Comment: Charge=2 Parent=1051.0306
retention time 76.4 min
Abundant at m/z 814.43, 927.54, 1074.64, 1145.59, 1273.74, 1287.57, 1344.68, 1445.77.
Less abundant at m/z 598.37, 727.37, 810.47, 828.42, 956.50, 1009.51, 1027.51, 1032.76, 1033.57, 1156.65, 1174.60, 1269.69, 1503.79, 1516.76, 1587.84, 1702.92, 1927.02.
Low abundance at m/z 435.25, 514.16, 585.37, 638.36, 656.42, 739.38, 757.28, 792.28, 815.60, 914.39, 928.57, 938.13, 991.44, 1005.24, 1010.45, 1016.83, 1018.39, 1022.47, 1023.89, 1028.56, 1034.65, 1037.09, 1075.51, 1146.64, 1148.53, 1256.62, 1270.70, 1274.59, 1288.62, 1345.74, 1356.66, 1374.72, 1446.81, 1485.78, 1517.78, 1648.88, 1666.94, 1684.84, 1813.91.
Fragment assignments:
- 435.25: y3
- 598.37: y4
- 727.37: y5
- 814.43: y6
- 927.54: y7
- 1074.64: y8
- 1145.59: y9
- 1273.74: y10
- 1344.68: y11
- 1445.77: y12
- 1516.76: y13
- 1587.84: y14
- 1702.92: y15
- 514.16: b5
- 585.37: b6
- 656.42: b7
- 757.28: b8
- 828.42: b9
- 956.50: b10
- 1027.51: b11
- 1174.60: b12
- 1287.57: b13
- 1374.72: b14
- 1503.79: b15
- 1666.94: b16
- 1813.91: b17
- 1927.02: b18
- 1256.62: y10-NH3
- 1684.84: y15-H2O
- 638.36: b7-H2O
- 739.38: b8-H2O
- 810.47: b9-H2O
- 1009.51: b11-H2O
- 1156.65: b12-H2O
- 1269.69: b13-H2O
- 1356.66: b14-H2O
- 1485.78: b15-H2O
- 1648.88: b16-H2O
- 815.60: y6 iso1
- 928.57: y7 iso1
- 1028.56: b11 iso1
- 1075.51: y8 iso1
- 1146.64: y9 iso1
- 1274.59: y10 iso1
- 1288.62: b13 iso1
- 1345.74: y11 iso1
- 1446.81: y12 iso1
- 1517.78: y13 iso1
Candidates: {"DLGIDAATAQAFISEYFLR": 0.99}
Mods: none | Elemental formula: C96H145N23O30 | Calculated monoisotopic mass: 2100.0528 Da | Precursor error: -2.9 ppm | Share of listed intensity explained: 89% | Cleavages seen: 15 of 18 | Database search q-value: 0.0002 | Observed mass: 2100.047 Da

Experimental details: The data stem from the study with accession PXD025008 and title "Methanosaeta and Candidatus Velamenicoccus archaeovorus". Sample conditions: run type: fraction series; organism: Methanosaeta and Candidatus Velamenicoccus archaeovorus (enrichment culture); material: cells; medium: methanogenic medium with limonene as carbon source; extract: 10 000 S pellet (10kS cells); fraction: gel slice 01. Proteins were subjected to digestion with trypsin. The instrument in this experiment was LTQ Orbitrap Velos; ions were fragmented by CID. Fragment tolerance: 0.5 m/z.